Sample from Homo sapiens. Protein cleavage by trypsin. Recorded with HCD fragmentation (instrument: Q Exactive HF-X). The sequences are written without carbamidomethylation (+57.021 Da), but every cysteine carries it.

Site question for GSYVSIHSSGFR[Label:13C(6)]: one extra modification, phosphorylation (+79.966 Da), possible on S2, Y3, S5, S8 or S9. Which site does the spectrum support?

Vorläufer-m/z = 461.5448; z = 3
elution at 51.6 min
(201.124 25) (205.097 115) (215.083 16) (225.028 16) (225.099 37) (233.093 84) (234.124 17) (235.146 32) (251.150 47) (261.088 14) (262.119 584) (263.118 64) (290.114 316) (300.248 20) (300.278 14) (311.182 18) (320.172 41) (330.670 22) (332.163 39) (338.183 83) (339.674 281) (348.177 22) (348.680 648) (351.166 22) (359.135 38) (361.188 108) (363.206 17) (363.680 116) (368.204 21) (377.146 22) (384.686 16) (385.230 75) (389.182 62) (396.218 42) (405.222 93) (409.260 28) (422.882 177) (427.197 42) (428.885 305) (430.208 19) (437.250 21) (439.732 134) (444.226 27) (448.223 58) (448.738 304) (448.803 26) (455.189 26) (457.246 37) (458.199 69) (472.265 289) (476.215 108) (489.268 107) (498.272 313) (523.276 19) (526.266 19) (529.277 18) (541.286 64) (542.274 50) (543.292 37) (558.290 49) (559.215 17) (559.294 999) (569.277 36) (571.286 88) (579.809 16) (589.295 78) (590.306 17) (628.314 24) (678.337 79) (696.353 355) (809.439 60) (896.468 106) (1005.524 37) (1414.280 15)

The answer is S2, corresponding to GS[Phospho]YVSIHSSGFR[Label:13C(6)]. With the modification on S2 there is a fit to b_2 at 225.028 and y_10 2+ at 579.809; with it on Y3 there is not. The observation of y_8 2+ at 448.738, y_9 2+ at 498.272 and y_8 at 896.468 is consistent with S2 and inconsistent with S5. A fit to y_6 2+ at 348.680, y_5 at 559.294 and y_6 at 696.353 is obtained with S2 and not with S8.

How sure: confident, 99%
Ions assigned:
ion	m/z
y_3	385.230
y_4	472.265
y_5	559.294
y_6	696.353
y_6 2+	348.680
y_7	809.439
y_7 2+	405.222
y_8	896.468
y_8 2+	448.738
y_9 2+	498.272
y_10 2+	579.809
b_2	225.028
y_2-NH3	311.182
y_3-NH3	368.204
y_5-H2O	541.286
y_6-H2O	678.337
y_6-H2O 2+	339.674
y_7-H2O 2+	396.218
y_8-H2O 2+	439.732
y_9-H2O 2+	489.268
y_10-NH3 2+	571.286
b_3-H3PO4	290.114
b_4-H3PO4	389.182
b_5-H3PO4	476.215
b_6-H3PO4	589.295
b_7-H3PO4 2+	363.680
p-H3PO4 3+	428.885
int(SI)	201.124
int(GF)	205.097
int(HS)	225.099
int(IH)	251.150
int(SIH-H2O)	320.172
int(SIH)	338.183
int(VSIH)	437.250